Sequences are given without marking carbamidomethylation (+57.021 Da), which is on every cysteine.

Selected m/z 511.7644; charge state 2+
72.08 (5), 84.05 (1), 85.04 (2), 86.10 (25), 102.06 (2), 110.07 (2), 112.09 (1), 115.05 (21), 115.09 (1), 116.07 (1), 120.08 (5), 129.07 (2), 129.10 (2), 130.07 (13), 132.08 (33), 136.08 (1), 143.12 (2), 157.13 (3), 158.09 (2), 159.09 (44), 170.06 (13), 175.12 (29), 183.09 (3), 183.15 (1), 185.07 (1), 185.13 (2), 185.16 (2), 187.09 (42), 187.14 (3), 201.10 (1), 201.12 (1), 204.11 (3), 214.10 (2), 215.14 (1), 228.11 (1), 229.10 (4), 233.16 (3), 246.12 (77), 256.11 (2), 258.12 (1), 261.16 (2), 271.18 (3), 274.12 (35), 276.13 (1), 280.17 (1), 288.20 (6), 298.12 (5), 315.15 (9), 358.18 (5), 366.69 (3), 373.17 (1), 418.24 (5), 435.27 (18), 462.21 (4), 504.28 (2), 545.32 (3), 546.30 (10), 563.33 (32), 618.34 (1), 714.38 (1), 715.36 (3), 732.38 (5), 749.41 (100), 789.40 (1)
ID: SWWQFIR, probability 99%
Mods: none | Molecular formula: C51H67N13O10 | Bond coverage: 5 of 6 | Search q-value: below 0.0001 | Protein match: Integral membrane transport protein cation efflux family (FRAAL4543, Q0RH48) | Residues: 145-151 | Measured neutral mass: 1021.514 Da | Residues whose order the peaks leave open: S1-W2
Fragment assignments: 84.05 -> immonium Q-NH3; 86.10 -> immonium L/I; 112.09 -> immonium R-NH3; 120.08 -> immonium F; 158.09 -> y1-NH3; 159.09 -> immonium W; 175.12 -> y1; 233.16 -> int(FI-CO); 246.12 -> a2; 256.11 -> b2-H2O; 261.16 -> int(FI); 271.18 -> y2-NH3; 274.12 -> b2; 276.13 -> int(QF); 288.20 -> y2; 315.15 -> int(WQ); 366.69 -> y5-NH3²⁺; 373.17 -> int(WW); 418.24 -> y3-NH3; 435.27 -> y3; 462.21 -> int(WQF); 545.32 -> y4-H2O; 546.30 -> y4-NH3; 563.33 -> y4; 732.38 -> y5-NH3; 749.41 -> y5

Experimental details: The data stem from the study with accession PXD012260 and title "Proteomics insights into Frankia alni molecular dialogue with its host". The sample was obtained from Frankia alni ACN14a. Conditions of this sample: strain: ACN14a. Proteins were digested with trypsin. Recorded on Q Exactive.